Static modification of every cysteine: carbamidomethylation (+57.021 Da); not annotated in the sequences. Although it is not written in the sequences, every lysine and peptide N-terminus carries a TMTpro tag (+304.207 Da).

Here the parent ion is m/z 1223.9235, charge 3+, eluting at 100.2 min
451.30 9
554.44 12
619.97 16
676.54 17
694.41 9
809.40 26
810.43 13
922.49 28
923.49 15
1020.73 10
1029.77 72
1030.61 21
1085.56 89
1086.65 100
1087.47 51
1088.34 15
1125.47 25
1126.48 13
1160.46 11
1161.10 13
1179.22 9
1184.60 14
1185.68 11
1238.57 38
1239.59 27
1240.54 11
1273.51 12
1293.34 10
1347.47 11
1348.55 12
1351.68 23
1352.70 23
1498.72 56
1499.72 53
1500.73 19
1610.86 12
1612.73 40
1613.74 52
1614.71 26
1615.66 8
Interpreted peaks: y1 (451.30); y3 (694.41); y4 (809.40); y5 (922.49); y6 (1085.56); y7 (1184.60); y11 (1614.71); y14^2 (1029.77); y15^2 (1086.65); y16^2 (1160.46); y18^2 (1273.51); b7 (1125.47); b8 (1238.57); b8^2 (619.97); b9 (1351.68); b10 (1498.72); b11 (1612.73); b19^2 (1293.34); y4 13C (810.43); y5 13C (923.49); b7 13C (1126.48); y7 13C (1185.68); b8 13C (1239.59); b10 13C (1499.72); y11 13C (1615.66)
Leading candidate: NPETDTYILFNPWCEDDAVYLDNEK, probability 99%
Molecular formula: C152[13C]14H243N33[15N]4O54S
Monoisotopic mass: 3668.7478 Da
Share of listed intensity explained: 72%
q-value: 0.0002
Species: Homo sapiens
Neutral mass: 3668.749 Da

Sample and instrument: Sample organism: Homo sapiens. Sample conditions: material: retina (macular punch inferior to fovea); mixed in multiplex: post-mortem interval 12 h and 18 h, 7 donors; fraction: high pH fraction 24% acetonitrile. Proteins were cut into peptides with trypsin. Mass spectrometer: Orbitrap Eclipse. Fragmentation method: CID. Fragments were measured at unit resolution, so match them within 0.5 m/z.